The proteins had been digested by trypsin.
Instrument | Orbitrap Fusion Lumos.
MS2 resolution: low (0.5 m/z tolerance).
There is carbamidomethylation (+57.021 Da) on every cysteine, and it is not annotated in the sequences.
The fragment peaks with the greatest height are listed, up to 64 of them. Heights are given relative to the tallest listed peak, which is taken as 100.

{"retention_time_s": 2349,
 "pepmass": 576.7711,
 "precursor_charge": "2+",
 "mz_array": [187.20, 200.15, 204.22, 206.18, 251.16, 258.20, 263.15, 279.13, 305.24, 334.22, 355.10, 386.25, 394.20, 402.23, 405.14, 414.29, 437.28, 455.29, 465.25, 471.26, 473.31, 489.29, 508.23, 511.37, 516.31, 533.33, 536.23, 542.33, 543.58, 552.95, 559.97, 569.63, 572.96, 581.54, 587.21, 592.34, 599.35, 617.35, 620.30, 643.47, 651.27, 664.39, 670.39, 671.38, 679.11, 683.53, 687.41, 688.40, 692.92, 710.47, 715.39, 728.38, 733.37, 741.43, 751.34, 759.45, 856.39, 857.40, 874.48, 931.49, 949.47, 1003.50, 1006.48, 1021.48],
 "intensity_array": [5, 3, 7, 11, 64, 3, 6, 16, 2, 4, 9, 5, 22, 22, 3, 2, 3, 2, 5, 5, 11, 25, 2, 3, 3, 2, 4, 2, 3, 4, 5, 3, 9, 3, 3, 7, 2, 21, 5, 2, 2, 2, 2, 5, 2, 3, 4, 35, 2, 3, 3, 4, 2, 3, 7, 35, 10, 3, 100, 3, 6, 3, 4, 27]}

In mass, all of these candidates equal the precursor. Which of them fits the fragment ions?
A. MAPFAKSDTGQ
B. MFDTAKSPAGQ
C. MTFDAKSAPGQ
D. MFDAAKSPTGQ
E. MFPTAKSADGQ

(D)

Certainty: very strong, 99%
Fragment assignments:
204.22: y(2)
305.24: y(3)
402.23: y(4)
489.29: y(5)
617.35: y(6)
688.40: y(7)
759.45: y(8)
874.48: y(9)
1021.48: y(10)
511.37: y(10) 2+
279.13: b(2)
394.20: b(3)
465.25: b(4)
536.23: b(5)
664.39: b(6)
751.34: b(7)
949.47: b(9)
1006.48: b(10)
187.20: y(2)-NH3
471.26: y(5)-H2O
599.35: y(6)-H2O
670.39: y(7)-H2O
671.38: y(7)-NH3
741.43: y(8)-H2O
856.39: y(9)-H2O
1003.50: y(10)-H2O
733.37: b(7)-H2O
931.49: b(9)-H2O
251.16: a(2)
437.28: a(4)
508.23: a(5)